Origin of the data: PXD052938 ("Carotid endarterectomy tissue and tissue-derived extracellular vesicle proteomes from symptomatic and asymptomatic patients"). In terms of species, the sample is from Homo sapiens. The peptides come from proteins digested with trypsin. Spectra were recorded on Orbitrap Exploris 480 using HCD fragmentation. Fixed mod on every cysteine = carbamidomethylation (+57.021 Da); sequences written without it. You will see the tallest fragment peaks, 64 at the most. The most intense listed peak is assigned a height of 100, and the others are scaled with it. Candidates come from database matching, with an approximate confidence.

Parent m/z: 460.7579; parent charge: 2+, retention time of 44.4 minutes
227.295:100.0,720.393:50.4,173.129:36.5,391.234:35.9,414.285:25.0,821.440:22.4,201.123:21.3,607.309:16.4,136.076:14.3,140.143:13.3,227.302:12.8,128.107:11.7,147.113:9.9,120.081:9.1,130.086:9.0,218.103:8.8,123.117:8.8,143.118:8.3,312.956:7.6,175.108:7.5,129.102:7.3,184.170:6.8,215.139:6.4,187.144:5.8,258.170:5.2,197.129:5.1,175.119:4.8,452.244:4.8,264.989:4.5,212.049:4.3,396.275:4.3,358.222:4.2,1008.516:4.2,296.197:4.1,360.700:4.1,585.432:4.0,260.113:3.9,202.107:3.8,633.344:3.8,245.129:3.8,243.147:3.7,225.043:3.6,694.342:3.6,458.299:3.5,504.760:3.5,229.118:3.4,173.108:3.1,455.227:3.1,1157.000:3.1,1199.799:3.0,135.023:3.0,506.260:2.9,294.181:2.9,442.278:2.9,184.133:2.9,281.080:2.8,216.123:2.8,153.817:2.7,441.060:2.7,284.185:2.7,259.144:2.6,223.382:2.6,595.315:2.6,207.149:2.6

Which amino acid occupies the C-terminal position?
Lysine, i.e. K.

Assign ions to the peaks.
- imm F, 120.081
- y(1)-H2O, 129.102
- y(1)-NH3, 130.086
- y(1), 147.113
- a(2), 173.129
- b(2), 201.123
- y(2), 294.181
- b(3)-H2O, 296.197
- y(6)++, 360.700
- y(3), 391.234
- precursor-NH3++, 452.244
- y(4), 506.260
- y(5), 607.309
- y(6), 720.393
- y(7), 821.440

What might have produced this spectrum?
1. VTITDPFK - very strong, 99%

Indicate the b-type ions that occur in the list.
b2.

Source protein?
Destrin (DSTN, P60981), residues 62 to 69.

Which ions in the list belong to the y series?
y1, y2, y3, y4, y5, y6 and y7.